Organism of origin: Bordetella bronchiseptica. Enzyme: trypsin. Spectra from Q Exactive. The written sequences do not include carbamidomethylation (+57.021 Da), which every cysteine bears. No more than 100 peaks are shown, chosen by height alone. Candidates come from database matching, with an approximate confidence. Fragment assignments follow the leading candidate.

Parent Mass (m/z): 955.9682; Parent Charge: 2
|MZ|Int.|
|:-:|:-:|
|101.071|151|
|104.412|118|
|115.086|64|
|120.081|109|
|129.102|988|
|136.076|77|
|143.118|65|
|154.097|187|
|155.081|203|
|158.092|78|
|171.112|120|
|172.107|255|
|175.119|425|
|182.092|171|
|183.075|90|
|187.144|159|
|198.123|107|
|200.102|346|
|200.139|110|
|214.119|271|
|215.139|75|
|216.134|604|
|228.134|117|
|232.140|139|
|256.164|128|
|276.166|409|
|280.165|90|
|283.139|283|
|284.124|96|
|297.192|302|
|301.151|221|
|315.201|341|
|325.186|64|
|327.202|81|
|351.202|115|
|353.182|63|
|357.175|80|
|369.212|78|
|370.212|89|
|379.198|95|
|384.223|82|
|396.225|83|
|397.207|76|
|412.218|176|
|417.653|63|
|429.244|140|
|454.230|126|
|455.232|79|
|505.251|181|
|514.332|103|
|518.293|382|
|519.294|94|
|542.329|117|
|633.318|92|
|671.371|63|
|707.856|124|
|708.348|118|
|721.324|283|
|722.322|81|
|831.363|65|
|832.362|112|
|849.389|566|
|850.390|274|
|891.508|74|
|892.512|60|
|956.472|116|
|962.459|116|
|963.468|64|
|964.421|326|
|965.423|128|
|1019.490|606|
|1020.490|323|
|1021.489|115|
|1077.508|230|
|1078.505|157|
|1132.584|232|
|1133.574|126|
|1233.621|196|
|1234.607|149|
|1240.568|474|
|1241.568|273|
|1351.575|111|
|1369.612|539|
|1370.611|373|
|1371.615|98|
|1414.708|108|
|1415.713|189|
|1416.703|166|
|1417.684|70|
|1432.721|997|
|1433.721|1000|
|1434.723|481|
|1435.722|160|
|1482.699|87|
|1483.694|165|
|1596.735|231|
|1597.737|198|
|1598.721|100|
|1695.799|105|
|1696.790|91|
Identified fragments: Imm-Y at 136.076; y(1)-17 at 158.092; y(1) at 175.119; b(2)-18 at 198.123; b(2) at 216.134; y(2) at 276.166; b(3)-18 at 297.192; b(3) at 315.201; internal-VNI at 327.202; internal-NIE at 357.175; b(4)-17 at 412.218; b(4) at 429.244; a(5) at 514.332; y(4) at 518.293; y(4) isotope at 519.294; b(5) at 542.329; y(5) at 633.318; b(6) at 671.371; y(7)-17 at 832.362; y(7) at 849.389; y(7) isotope at 850.390; y(8) at 964.421; y(8) isotope at 965.423; y(9) at 1077.508; y(9) isotope at 1078.505; y(10) at 1240.568; y(10) isotope at 1241.568; y(11) at 1369.612; y(11) isotope at 1370.611; y(11) 2nd isotope at 1371.615; y(12) at 1482.699; y(13) at 1596.735; y(13) isotope at 1597.737; y(14) at 1695.799; y(14) isotope at 1696.790
Top hit: SKVNIEYIDSEDIETR
How sure: firm, 99%
PTMs: none
Molecular formula: C81H131N21O32
Calculated mass: 1909.9269 Da
Mass error: -2.6 ppm
Explained intensity: 40%
Protein's organism: Bordetella bronchiseptica